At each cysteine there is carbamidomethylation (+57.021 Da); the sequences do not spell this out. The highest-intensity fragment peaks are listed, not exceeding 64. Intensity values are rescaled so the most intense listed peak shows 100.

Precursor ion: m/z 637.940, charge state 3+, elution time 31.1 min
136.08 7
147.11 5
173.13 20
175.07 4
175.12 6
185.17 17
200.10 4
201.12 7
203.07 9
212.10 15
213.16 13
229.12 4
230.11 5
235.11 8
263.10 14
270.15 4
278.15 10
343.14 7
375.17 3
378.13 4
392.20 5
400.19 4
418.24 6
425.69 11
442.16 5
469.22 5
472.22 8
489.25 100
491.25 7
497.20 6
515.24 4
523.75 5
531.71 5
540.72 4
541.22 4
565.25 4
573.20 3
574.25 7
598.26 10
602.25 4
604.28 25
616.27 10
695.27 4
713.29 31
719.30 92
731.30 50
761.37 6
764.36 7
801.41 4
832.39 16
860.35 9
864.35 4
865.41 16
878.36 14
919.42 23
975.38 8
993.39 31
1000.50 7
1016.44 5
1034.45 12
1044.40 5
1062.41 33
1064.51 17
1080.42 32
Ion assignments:
147.11	y1
173.13	int(SI-CO)
175.07	int(DS-CO)
201.12	int(SI)
203.07	int(DS)
212.10	int(PN)
229.12	int(ID)
235.11	int(DF-CO)
263.10	int(DF)
278.15	y2
343.14	int(PNM)
375.17	y3-NH3
378.13	int(DFD)
392.20	y3
400.19	b3
442.16	int(DDPN)
469.22	b4-H2O
472.22	y4-NH3
489.25	y4
497.20	b8++
531.71	b9-H2O++
540.72	b9++
541.22	b9++ iso1
598.26	b5-H2O
604.28	y5
616.27	b5
719.30	y6
731.30	b6
832.39	y7
860.35	b7-H2O
878.36	b7
919.42	y8
975.38	b8-H2O
993.39	b8
1016.44	y9-H2O
1034.45	y9
1062.41	b9-H2O
1080.42	b9
Likeliest peptide: ENRSEDFDSIDDPNMK (secure, 99%)
PTMs: none
Calculated monoisotopic mass: 1910.7952 Da
Share of listed intensity explained: 75%
Backbone bonds with an ion: 12 of 15
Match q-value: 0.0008
Source protein: DNA-directed RNA polymerase subunit omega (rpoZ, P74352)
Residues: 39-54
Taxon: Synechocystis sp.
Observed mass: 1910.798 Da
Order not fixed by the main ion series: E1-R3, S4-E5

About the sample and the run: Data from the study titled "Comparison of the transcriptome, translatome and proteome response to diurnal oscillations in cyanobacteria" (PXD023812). The sample comes from Synechocystis sp. PCC 6803 substr. GT-I. The sample: strain: PCC 6803 substrain GT-I; material: cells; medium: BG-11; setting: turbidostat photobioreactor, artificial day-night light regime, 7% CO2. Enzymatic digestion was performed using trypsin. Acquisition: HCD on Q Exactive HF.